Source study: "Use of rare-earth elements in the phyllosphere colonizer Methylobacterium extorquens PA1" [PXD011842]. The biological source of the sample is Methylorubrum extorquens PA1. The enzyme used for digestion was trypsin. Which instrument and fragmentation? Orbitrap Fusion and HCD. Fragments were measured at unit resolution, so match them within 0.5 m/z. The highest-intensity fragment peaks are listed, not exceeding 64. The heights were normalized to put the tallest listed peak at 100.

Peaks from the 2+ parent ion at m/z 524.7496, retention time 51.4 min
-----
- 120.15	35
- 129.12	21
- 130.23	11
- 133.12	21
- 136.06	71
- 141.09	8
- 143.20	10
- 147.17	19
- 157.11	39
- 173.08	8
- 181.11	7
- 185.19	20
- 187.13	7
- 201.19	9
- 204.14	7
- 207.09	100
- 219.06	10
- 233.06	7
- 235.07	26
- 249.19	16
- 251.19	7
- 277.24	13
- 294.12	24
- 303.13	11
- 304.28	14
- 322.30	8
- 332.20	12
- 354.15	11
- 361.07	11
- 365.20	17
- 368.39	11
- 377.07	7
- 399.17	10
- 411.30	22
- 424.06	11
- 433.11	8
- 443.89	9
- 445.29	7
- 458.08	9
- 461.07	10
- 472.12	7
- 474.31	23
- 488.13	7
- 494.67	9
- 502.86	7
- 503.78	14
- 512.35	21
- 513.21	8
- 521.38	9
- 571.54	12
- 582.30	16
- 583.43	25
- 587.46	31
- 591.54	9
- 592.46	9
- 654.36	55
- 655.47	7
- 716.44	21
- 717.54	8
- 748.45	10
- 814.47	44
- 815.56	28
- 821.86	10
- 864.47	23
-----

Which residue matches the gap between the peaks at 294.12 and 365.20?
That is a gap of 71.08, so it matches alanine (A) (residue mass 71.04).

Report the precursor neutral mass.
1047.485 Da, obtained as 2 × (m/z − 1.00728).

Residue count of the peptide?
Number of residues: 9.

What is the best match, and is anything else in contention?
AYC[Carbamidomethyl]AAFAFK (confidence 99%)

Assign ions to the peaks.
Imm-F at 120.15, y1-H2O at 129.12, Imm-Y at 136.06, y1 at 147.17, a2 at 207.09, b2 at 235.07, y2 at 294.12, y3 at 365.20, b3-H2O at 377.07, y4 at 512.35, y4 iso1 at 513.21, y5 at 583.43, y6 at 654.36, y6 iso1 at 655.47, y7 at 814.47, y7 iso1 at 815.56